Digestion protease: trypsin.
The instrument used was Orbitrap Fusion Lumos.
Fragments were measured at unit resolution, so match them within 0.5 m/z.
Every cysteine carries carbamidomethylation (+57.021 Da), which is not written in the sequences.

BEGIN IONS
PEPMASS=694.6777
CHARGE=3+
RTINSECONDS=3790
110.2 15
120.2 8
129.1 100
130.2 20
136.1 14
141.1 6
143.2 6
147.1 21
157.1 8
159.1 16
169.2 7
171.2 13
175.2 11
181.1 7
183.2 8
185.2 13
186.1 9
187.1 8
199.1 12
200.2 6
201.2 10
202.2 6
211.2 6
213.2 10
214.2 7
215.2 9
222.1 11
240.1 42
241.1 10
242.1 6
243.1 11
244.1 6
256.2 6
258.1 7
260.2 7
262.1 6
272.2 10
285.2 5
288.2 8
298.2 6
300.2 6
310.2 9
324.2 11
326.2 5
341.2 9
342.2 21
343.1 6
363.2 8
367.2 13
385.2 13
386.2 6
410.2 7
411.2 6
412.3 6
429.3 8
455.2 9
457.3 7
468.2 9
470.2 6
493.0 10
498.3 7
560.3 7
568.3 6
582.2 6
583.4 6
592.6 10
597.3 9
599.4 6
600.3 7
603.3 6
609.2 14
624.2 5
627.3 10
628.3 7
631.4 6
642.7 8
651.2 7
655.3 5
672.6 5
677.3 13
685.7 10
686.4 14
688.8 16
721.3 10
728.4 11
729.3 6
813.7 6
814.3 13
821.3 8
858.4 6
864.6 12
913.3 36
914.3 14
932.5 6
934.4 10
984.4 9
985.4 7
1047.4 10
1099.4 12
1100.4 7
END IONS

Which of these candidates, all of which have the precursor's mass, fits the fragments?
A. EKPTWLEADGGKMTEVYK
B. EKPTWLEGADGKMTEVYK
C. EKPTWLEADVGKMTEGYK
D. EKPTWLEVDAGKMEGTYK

D fits best.

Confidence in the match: very high
Annotation:
129.1  y1-H2O
136.1  imm. Y
147.1  y1
159.1  imm. W
240.1  b2-H2O
258.1  b2
310.2  y2
468.2  y4
493.0  y9++
597.3  y5
609.2  y16+++
624.2  b5-H2O
688.8  p-H2O+++
721.3  y13++
728.4  y6
729.3  y6 13C
814.3  y14++
864.6  y15++
913.3  y8 or y16++
984.4  y9
985.4  y9 13C
1099.4  y10
1100.4  y10 13C